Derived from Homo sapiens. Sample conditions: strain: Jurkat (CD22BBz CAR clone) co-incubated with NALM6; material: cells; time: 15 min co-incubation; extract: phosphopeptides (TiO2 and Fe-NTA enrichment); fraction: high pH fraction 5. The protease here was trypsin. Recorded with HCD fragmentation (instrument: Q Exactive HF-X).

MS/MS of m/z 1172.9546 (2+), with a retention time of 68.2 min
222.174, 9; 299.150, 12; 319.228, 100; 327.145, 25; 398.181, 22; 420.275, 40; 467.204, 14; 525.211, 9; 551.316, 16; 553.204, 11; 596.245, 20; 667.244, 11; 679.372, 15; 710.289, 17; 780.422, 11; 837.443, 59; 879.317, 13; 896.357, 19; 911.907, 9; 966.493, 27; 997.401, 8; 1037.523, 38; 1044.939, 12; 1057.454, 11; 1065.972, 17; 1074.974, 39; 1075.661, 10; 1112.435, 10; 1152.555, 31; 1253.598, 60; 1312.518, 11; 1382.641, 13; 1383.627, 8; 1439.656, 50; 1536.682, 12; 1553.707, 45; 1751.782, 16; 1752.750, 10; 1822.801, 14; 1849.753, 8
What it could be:
1) AS[Phospho]WAS[Phospho]ENGETDAEGTQMTPAK[Label:2H(4)] 0.99
Mods: phosphorylation on S2, phosphorylation on S5 and a SILAC label on K21 | Elemental formula: C89H135[2H]4N25O43P2S | Theoretical neutral mass: 2343.8906 Da | Share of listed intensity explained: 72% | Backbone bonds with an ion: 15 of 20 | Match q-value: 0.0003 | From protein: General transcription factor 3C polypeptide 1 (GTF3C1, Q12789) | Protein positions: 1864-1884 | Residues whose order the peaks leave open: A1-A4, S5-E6, A20-K21
Fragment annotation: {"222.174": "y2", "319.228": "y3", "327.145": "b3-98", "398.181": "b4-98", "420.275": "y4", "551.316": "y5", "679.372": "y6", "780.422": "y7", "837.443": "y8", "911.907": "y18-98(2+)", "966.493": "y9", "1037.523": "y10", "1044.939": "y19-18(2+)", "1152.555": "y11", "1253.598": "y12", "1382.641": "y13", "1439.656": "y14", "1536.682": "y15-17", "1553.707": "y15", "1751.782": "y17-98", "1822.801": "y18-98", "1849.753": "y17"}